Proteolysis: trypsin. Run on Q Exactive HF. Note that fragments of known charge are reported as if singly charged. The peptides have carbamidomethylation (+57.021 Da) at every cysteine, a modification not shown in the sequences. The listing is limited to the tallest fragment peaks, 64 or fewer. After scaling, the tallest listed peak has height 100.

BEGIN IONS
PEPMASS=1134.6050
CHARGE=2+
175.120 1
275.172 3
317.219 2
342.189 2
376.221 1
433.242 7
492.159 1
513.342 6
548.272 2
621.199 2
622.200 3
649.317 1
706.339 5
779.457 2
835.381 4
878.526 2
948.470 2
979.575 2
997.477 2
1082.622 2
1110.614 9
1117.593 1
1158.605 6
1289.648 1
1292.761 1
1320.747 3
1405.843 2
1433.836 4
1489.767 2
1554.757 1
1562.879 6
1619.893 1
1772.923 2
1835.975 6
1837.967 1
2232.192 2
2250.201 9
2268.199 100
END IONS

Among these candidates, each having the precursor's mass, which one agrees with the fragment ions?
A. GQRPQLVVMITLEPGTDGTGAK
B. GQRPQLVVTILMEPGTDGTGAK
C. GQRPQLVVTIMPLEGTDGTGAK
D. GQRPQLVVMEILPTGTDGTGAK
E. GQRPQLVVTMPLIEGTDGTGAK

E = GQRPQLVVTMPLIEGTDGTGAK. Matched b and y ions per candidate: 13 for A, 15 for B, 19 for C, 13 for D and 21 for E.

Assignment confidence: 0.99
Explained peaks: 275.172 (y3), 342.189 (b3), 376.221 (y4), 433.242 (y5), 548.272 (y6), 649.317 (y7), 706.339 (y8), 779.457 (b7), 835.381 (y9), 878.526 (b8), 948.470 (y10), 979.575 (b9), 1082.622 (a10), 1110.614 (b10), 1158.605 (y12), 1289.648 (y13), 1292.761 (a12), 1320.747 (b12), 1405.843 (a13), 1433.836 (b13), 1489.767 (y15), 1562.879 (b14), 1619.893 (b15), 1835.975 (b17), 2268.199 (p)